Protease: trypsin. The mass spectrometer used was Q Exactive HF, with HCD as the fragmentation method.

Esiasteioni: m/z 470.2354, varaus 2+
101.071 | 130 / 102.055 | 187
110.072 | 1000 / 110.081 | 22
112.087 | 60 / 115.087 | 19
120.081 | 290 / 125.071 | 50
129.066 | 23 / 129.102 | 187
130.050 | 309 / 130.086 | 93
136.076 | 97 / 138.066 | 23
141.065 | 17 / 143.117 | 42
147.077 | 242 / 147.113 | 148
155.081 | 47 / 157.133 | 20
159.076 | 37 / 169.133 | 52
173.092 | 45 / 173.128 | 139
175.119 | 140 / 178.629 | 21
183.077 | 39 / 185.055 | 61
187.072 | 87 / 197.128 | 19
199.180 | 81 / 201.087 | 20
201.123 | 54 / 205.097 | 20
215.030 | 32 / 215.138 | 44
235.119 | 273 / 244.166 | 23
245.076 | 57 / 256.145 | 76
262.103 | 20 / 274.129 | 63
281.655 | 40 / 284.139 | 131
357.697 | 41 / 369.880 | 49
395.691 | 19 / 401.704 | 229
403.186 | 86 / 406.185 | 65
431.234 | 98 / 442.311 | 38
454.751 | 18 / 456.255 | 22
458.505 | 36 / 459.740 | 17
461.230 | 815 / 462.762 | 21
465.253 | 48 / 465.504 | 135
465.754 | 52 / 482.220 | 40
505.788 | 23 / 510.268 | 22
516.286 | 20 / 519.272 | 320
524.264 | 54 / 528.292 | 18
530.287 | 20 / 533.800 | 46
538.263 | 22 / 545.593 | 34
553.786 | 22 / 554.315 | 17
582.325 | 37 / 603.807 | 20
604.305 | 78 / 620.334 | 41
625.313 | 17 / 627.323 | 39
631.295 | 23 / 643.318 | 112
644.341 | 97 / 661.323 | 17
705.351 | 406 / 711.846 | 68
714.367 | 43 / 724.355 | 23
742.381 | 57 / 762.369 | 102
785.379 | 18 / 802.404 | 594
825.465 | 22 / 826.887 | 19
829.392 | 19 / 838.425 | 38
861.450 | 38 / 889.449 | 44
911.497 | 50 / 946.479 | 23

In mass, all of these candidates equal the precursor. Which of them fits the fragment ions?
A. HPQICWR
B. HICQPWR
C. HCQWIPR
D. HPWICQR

Option D: HPWICQR.

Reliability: very strong, 98%
Interpreted peaks: y1 (175.119), y3 (406.185), y4 (519.272), y5 (705.351), y6 (802.404), y6(2+) (401.704), b2 (235.119), y6-NH3 (785.379), b3-H2O (403.186), prec-H2O(2+) (461.230), int PW-CO (256.145), int PW (284.139), Q immonium (101.071), H immonium (110.072), R-NH3 immonium (112.087)